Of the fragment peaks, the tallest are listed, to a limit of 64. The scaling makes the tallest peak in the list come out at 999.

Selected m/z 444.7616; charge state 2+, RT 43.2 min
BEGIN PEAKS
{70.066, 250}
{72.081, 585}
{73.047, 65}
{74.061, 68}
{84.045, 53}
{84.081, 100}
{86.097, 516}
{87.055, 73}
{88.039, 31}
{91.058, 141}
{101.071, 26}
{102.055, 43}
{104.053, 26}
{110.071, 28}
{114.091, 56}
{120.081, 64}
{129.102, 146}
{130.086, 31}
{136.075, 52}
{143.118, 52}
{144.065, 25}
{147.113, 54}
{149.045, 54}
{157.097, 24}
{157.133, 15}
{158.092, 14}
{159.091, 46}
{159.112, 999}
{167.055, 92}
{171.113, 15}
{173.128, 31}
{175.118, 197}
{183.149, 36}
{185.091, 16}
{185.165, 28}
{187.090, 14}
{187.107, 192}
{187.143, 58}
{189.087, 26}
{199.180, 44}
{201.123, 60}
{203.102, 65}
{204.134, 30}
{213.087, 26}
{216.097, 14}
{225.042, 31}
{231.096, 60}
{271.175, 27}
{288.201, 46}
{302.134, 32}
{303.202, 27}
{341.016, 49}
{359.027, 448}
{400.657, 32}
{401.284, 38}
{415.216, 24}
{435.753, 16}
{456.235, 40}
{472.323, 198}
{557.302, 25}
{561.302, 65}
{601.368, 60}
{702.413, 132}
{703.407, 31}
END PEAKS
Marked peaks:
175.118  y1
288.201  y2
401.284  y3
472.323  y4
601.368  y5
702.413  y6
187.107  b2
158.092  y1-17
271.175  y2-17
159.112  a2
435.753  precursor-18(2+)
173.128  int VT-28
201.123  int VT
203.102  int TE-28
213.087  int TE-18
231.096  int TE
302.134  int TEA
415.216  int TEAL
72.081  immonium V
74.061  immonium T
84.045  immonium E-18
86.097  immonium L/I
102.055  immonium E
Top candidate: SVTEALIR
Probability correct: 99%
Modified residues: none | Mass error: +1.1 ppm | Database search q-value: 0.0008 | Protein: Glutamine synthetase (GLUL, P15104) | Residues: 350-357 | Measured neutral mass: 887.509 Da | Cleavage: one end was not made by the enzyme | Residues the ladder does not order: S1-V2

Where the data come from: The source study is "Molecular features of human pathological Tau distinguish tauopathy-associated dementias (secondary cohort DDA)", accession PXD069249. Taxonomy: Homo sapiens. Sample details: material: brain tissue, Brodmann area 39; extract: sarkosyl-insoluble fraction; clinical group: progressive supranuclear palsy. Proteins were cut into peptides with trypsin. These are HCD spectra acquired on Q Exactive HF.